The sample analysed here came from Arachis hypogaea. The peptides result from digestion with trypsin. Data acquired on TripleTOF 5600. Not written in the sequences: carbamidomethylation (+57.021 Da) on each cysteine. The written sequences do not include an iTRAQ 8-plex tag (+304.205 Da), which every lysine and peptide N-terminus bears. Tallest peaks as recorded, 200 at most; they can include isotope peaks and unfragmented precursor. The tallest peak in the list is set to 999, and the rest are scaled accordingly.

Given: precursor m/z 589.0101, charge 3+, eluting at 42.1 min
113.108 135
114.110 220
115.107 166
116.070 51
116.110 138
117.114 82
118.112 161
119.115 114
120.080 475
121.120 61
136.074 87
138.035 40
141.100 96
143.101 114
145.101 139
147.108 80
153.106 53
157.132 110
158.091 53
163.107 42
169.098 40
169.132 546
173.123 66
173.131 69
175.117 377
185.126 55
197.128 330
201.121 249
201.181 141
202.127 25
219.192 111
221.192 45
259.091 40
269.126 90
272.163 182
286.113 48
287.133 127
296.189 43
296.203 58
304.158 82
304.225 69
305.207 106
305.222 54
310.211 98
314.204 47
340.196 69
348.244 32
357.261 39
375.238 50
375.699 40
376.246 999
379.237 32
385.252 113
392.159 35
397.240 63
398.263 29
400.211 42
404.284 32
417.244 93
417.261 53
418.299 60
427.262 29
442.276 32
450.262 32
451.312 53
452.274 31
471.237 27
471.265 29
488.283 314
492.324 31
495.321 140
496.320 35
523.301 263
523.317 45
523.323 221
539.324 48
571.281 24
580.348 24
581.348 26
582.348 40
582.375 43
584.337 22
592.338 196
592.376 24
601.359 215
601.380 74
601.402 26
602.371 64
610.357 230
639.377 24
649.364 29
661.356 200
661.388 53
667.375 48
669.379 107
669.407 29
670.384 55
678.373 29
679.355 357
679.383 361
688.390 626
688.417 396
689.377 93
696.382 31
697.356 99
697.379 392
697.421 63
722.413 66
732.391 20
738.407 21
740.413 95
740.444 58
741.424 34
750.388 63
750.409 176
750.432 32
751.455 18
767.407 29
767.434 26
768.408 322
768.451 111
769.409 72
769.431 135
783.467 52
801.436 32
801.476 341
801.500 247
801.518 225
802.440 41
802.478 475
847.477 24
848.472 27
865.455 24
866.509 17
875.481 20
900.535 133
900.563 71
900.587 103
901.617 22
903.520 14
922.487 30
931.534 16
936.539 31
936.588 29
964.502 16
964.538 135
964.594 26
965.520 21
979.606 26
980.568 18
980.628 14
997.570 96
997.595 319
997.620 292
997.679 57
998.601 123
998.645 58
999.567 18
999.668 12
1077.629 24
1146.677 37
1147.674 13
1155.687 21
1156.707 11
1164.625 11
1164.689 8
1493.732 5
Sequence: AFSSAPVISLAIER (99%)
Formula: C73[13C]7H133N20[15N]O23
Theoretical neutral mass: 1764.0088 Da
Precursor error: -0.2 ppm
Cleavages seen: 13 of 13
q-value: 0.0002
Labelled peaks:
- y1+, 175.117
- y2+, 304.158
- y3+, 417.244
- y4+, 488.283
- y5+, 601.359
- y6+, 688.390
- y7+, 801.476
- y8+, 900.563
- y9+, 997.595
- b1+, 376.246
- b2+, 523.317
- b3+, 610.357
- b4+, 697.379
- b5+, 768.408
- b6+, 865.455
- b7+, 964.538
- b8+, 1077.629
- b9+, 1164.625
- y1-NH3+, 158.091
- y2-NH3+, 287.133
- y3-NH3+, 400.211
- y5-NH3+, 584.337
- y7-H2O+, 783.467
- y9-NH3+, 980.568
- b3-H2O+, 592.338
- b4-H2O+, 679.383
- b5-H2O+, 750.409
- a2+, 495.321
- a3+, 582.348
- a4+, 669.379
- a7+, 936.539
- internal-LA-CO, 157.132
- internal-PV-CO, 169.132
- internal-LA, 185.126
- internal-PV, 197.128
- internal-IS, 201.121
- internal-PVI, 310.211
- internal-ISL, 314.204
- internal-PVIS, 397.240
- reporter, 113.108
- reporter, 114.110
- reporter, 115.107
- reporter, 116.110
- reporter, 117.114
- reporter, 118.112
- reporter, 119.115
- reporter, 121.120
- internal-IS isotope, 202.127
- a2+ isotope, 496.320
- a4+ isotope, 670.384
- b5+ isotope, 769.409
- y9+ isotope, 998.601